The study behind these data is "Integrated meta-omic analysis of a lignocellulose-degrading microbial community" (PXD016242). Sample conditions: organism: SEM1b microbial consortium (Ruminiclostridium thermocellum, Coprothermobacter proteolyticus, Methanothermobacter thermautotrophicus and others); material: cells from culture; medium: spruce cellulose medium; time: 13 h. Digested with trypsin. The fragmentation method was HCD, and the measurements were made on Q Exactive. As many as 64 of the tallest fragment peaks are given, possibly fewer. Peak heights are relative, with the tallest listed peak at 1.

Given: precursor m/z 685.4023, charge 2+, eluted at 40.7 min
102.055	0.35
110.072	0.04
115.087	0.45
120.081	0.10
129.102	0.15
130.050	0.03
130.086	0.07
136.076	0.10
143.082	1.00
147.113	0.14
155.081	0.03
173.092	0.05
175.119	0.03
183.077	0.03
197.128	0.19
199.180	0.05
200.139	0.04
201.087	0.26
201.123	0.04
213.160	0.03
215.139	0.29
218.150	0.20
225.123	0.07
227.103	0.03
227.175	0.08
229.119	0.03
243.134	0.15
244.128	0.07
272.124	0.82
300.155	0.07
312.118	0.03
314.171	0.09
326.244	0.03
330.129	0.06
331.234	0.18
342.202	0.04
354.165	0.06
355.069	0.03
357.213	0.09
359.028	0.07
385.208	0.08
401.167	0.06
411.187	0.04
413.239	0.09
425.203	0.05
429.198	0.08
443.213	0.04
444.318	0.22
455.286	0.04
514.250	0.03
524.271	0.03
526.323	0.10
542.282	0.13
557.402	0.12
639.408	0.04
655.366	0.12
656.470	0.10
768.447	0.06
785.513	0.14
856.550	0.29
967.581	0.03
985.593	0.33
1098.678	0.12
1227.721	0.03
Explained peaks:
102.06	immonium E
115.09	a2
129.10	y1-H2O
130.09	y1-NH3
143.08	b2
147.11	y1
173.09	int. AE-CO
183.08	int. AE-H2O
199.18	int. IL-CO
200.14	y2-H2O
201.09	int. AE
201.12	y2-NH3
213.16	int. VI
215.14	int. EI-CO
218.15	y2
225.12	int. EI-H2O
227.18	int. IL
229.12	int. EV
243.13	int. EI
244.13	a3
272.12	b3
300.16	int. AEV
312.12	int. EAE-H2O
314.17	int. AEI
326.24	int. VIL
330.13	int. EAE
331.23	y3
342.20	int. EVI
357.21	a4
385.21	b4
413.24	int. AEVI
429.20	int. EAEV
443.21	int. AEIE
444.32	y4
455.29	int. EVIL
514.25	b5
557.40	y5
656.47	y6
785.51	y7
856.55	y8
967.58	y9-H2O
985.59	y9
1098.68	y10
1227.72	y11
ID: AAEIEAEVILLAK [high]
Modified residues: none | Elemental formula: C62H108N14O20 | Calculated mass: 1368.7864 Da | Error: +2.6 ppm | Share of listed intensity explained: 83% | Cleavages seen: 11 of 12 | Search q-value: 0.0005